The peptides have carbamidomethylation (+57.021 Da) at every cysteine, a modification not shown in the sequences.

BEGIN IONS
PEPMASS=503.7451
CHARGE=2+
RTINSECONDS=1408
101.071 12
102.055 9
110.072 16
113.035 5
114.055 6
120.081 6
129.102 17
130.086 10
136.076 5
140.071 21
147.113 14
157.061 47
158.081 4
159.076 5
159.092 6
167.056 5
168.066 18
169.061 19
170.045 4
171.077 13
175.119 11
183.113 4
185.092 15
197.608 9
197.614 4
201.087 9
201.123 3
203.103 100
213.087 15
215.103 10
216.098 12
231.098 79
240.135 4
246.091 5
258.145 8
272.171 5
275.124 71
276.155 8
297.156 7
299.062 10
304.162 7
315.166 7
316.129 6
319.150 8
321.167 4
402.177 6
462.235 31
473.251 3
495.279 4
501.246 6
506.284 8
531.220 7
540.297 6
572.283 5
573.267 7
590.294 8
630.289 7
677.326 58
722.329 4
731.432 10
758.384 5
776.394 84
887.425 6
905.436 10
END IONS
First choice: TEVSQWEK
Estimated confidence: 99%
Next best: -
Modified residues: none
Theoretical neutral mass: 1005.4767 Da
Mass error: -1.1 ppm
Cleavages seen: 7 of 7
Protein: WW domain-containing adapter protein with coiled-coil (WAC, Q9BTA9)
Taxon: Homo sapiens
Measured neutral mass: 1005.476 Da
Labelled peaks:
101.071,immonium Q
102.055,immonium E
129.102,y1-H2O
130.086,y1-NH3
147.113,y1
159.092,immonium W
203.103,a2
213.087,b2-H2O
216.098,internal SQ
231.098,b2
258.145,y2-H2O
276.155,y2
297.156,internal VSQ-H2O
315.166,internal VSQ
316.129,internal WE
402.177,internal SQW
462.235,y3
501.246,internal VSQW
531.220,internal SQWE
572.283,y4-H2O
573.267,y4-NH3
590.294,y4
677.326,y5
758.384,y6-H2O
776.394,y6
887.425,y7-H2O
905.436,y7

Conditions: The material is from Homo sapiens. Sample details: strain: HEK293; material: cells; fraction: 06. For digestion, trypsin was used. Fragmented by HCD.